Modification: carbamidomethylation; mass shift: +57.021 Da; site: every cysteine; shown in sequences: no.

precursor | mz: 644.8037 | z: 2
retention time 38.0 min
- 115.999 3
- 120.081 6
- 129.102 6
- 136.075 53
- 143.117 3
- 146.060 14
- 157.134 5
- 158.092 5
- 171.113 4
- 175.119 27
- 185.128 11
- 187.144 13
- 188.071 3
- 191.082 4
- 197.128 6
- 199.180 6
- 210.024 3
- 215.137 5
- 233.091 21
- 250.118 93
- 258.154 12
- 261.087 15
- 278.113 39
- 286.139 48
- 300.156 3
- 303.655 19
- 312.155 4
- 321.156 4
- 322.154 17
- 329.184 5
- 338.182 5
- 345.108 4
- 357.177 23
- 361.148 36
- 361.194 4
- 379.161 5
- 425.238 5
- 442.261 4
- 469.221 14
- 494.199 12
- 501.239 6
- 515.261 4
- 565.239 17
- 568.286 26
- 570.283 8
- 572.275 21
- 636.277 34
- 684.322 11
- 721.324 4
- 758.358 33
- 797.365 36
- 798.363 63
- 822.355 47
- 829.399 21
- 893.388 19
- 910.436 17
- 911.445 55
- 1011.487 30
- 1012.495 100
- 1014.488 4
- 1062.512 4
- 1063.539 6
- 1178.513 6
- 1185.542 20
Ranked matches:
1) NYTINDVMYR [99%]
Modifications: none; Theoretical neutral mass: 1287.5918 Da; Precursor error: +0.8 ppm; Cleavages seen: 7 of 9; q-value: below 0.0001; Precursor neutral mass: 1287.593 Da; Order not shown by the fragments: N1-Y2, N5-D6
Ion assignments:
m/z 136.075: imm Y
m/z 158.092: y(1)-NH3
m/z 175.119: y(1)
m/z 250.118: a(2)
m/z 261.087: b(2)-NH3
m/z 278.113: b(2)
m/z 321.156: y(2)-NH3
m/z 329.184: int TIN
m/z 338.182: y(2)
m/z 361.148: b(3)-H2O
m/z 379.161: b(3)
m/z 469.221: y(3)
m/z 568.286: y(4)
m/z 721.324: b(6)
m/z 797.365: y(6)
m/z 910.436: y(7)
m/z 1011.487: y(8)

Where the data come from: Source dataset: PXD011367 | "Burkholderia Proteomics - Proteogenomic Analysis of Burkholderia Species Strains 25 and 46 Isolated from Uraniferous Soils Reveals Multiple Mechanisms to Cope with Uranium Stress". The sample under study is from Burkholderia sp. H5.7(2011). Recorded for this sample: strain: SRS-46; genome: SAMN08567954; material: cells; treatment: untreated (no uranium); dose: 0 µM uranium; time: 1 day; medium: 4 M medium with 0.04% yeast extract. The proteins were cleaved with trypsin. MS/MS acquired on Q Exactive.